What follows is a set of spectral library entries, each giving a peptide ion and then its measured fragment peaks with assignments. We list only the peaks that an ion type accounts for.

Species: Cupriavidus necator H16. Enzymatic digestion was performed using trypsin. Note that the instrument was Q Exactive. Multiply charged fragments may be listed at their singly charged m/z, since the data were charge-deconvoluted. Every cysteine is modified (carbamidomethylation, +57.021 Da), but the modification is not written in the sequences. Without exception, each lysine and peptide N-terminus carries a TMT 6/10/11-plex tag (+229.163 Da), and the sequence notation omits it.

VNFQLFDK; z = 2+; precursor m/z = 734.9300
<pre>
230.172;100.0% (intact tag)
1468.865;53.0% (precursor)
376.278;52.4% (y1)
120.082;27.1% (F immonium)
329.242;16.3% (b1)
718.411;14.4% (b4)
301.246;14.0% (a1)
443.284;9.9% (b2)
491.306;9.2% (y2)
1093.589;9.0% (b7)
638.373;8.4% (y3)
101.072;8.1% (Q immonium)
751.458;8.0% (y4)
1140.631;7.9% (y7)
831.496;7.5% (b5)
590.355;5.8% (b3)
562.360;5.1% (a3)
</pre>
Confidence in the match: almost certain